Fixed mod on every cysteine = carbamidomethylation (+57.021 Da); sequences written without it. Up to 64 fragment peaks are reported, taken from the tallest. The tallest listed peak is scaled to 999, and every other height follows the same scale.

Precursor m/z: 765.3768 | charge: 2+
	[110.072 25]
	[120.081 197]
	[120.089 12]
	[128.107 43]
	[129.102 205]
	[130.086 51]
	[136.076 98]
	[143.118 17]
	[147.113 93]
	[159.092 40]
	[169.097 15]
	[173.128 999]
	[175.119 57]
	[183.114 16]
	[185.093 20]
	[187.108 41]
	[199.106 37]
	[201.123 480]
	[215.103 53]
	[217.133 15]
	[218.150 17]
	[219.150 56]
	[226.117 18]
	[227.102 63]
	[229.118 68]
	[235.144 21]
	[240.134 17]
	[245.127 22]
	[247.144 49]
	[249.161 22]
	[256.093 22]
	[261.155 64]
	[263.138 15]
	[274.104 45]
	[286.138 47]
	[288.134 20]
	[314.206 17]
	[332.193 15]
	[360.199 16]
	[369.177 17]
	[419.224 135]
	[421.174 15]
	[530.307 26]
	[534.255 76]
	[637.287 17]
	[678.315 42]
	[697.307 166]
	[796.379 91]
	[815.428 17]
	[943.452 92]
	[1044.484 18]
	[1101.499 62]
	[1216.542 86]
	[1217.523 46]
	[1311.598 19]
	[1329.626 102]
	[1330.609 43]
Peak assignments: 147.113 (y(1)), 261.155 (y(2)), 332.193 (y(3)), 419.224 (y(4)), 534.255 (y(5)), 697.307 (y(6)), 796.379 (y(7)), 943.452 (y(8)), 1044.484 (y(9)), 1216.542 (y(11)), 1329.626 (y(12)), 201.123 (b(2)), 314.206 (b(3)), 129.102 (y(1)-H2O), 130.086 (y(1)-NH3), 183.114 (b(2)-H2O), 815.428 (b(8)-H2O), 173.128 (a(2)), 219.150 (FV-CO internal), 229.118 (LD internal), 235.144 (VY-CO internal), 247.144 (FV internal), 256.093 (DGT-H2O internal), 263.138 (VY internal), 274.104 (DGT internal), 286.138 (LDG internal), 120.081 (imm F), 136.076 (imm Y)
Peptide call: TVLDGTFVYDSANK
P(correct): 99%
Mods: none | Intensity explained: 80% | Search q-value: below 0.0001 | Order not shown by the fragments: T1-V2, D4-G5

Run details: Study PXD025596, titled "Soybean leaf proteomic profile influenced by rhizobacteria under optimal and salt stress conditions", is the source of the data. Sample source (organism): Glycine max. Recorded for this sample: material: leaf; setting: growth chamber, vermiculite; time: 28 days after planting. Enzyme used for proteolysis: trypsin. Instrument for these spectra: Q Exactive HF.